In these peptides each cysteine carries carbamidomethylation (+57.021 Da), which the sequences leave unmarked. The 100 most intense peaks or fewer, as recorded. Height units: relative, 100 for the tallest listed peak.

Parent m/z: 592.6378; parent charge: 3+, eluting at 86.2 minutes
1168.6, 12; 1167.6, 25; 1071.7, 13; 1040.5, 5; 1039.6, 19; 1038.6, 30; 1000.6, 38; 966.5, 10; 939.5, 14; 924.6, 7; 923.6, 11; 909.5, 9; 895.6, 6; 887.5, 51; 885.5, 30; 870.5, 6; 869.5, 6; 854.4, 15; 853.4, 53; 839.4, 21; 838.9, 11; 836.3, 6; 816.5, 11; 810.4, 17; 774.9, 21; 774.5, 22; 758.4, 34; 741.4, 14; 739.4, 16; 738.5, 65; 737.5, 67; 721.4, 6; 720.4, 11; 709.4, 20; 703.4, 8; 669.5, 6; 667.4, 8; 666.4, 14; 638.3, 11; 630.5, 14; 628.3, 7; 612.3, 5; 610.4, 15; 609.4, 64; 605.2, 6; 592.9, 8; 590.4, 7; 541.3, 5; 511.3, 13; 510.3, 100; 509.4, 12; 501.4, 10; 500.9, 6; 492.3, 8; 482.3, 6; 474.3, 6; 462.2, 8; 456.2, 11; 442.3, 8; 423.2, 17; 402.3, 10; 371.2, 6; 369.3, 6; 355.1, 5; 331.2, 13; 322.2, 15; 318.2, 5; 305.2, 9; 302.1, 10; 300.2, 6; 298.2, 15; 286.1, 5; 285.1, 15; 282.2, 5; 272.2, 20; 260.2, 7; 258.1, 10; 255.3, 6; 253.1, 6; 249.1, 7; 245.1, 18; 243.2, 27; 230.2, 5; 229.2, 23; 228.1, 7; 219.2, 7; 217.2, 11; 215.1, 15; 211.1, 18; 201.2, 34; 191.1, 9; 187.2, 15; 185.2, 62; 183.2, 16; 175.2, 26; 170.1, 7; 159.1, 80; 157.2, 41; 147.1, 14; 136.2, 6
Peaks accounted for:
- y1, 175.2
- y2, 322.2
- y3, 423.2
- y4, 510.3
- y5, 609.4
- y6, 738.5
- y7, 853.4
- y10^2, 612.3
- y13^2, 774.5
- y14^2, 838.9
- b2, 229.2
- b3, 300.2
- b4, 456.2
- b6, 666.4
- b7, 737.5
- b7^2, 369.3
- b8, 923.6
- b8^2, 462.2
- b9, 1038.6
- b10, 1167.6
- y1-H2O, 157.2
- y4-H2O, 492.3
- y6-H2O, 720.4
- b2-H2O, 211.1
- b3-H2O, 282.2
- a2, 201.2
- a3, 272.2
- y2-NH3 or y5^2, 305.2
- Imm-W, 159.1
- y4 13C, 511.3
- y5 13C, 610.4
- b6 13C, 667.4
- y6 13C, 739.4
- y7 13C, 854.4
- b8 13C, 924.6
- b10 13C, 1168.6
Sequence: VEARPLAWDEVSTFR
Confidence in the match: confident
PTMs: none | Formula: C80H122N22O24 | Calculated monoisotopic mass: 1774.9002 Da | Mass error: -4.9 ppm | Backbone bonds with an ion: 14 of 14 | Protein: Branched-chain-amino-acid transaminase (AB1Y20_004590, A0AB34IZP2) | Residues whose order the peaks leave open: none

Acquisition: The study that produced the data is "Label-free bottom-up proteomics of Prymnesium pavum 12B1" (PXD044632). The sample derives from Prymnesium parvum. Sample details: strain: 12B1; material: lyophilized cell pellet; extract: tryptic peptides (urea/SDS lysate). The peptides result from digestion with trypsin. Instrument = Orbitrap Fusion; fragmentation = HCD. Expect fragment mass errors of up to 0.5 m/z.